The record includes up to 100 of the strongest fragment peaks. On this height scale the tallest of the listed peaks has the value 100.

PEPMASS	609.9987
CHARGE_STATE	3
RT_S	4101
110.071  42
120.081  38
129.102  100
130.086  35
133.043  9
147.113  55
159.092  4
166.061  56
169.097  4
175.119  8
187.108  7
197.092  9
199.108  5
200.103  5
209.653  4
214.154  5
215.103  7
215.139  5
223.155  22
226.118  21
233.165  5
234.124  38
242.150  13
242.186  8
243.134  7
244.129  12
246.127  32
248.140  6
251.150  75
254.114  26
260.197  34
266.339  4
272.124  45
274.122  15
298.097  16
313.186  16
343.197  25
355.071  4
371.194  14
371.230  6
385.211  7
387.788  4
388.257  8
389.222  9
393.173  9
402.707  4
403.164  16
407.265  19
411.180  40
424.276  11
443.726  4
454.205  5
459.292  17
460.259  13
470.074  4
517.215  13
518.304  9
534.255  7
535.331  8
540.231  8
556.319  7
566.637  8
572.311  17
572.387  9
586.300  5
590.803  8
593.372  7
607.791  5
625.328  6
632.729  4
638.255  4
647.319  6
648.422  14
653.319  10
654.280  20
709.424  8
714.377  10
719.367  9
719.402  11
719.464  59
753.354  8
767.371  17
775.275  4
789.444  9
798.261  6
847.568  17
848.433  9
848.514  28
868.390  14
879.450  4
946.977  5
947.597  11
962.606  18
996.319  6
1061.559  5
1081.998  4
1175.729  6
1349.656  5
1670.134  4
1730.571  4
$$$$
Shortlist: {"IHC(+57.02)LENVDKALQFLK": "high, 99%"}
Error: +1.6 ppm; Bond coverage: 7 of 14
Fragment matches:
m/z 147.11: y1 +K
m/z 260.20: y2 +L
m/z 407.27: y3 +F
m/z 535.33: y4 +Q
m/z 424.28: y7++ +KAL
m/z 251.15: b2 +IH
m/z 411.18: b3 +C(+57.02)
m/z 129.10: y1-H2O
m/z 130.09: y1-NH3
m/z 242.19: y2-H2O
m/z 518.30: y4-NH3
m/z 393.17: b3-H2O
m/z 197.09: b3-H2O++
m/z 223.16: a2
m/z 313.19: internal ALQ
m/z 343.20: internal VDK
m/z 389.22: internal LQF
m/z 403.16: internal C(+57.02)LE
m/z 460.26: internal ALQF
m/z 110.07: imm. H
m/z 120.08: imm. F
m/z 133.04: imm. C(cam)

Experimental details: Sampled organism(s): Homo sapiens. Digestion was done with trypsin. The method of fragmentation was HCD.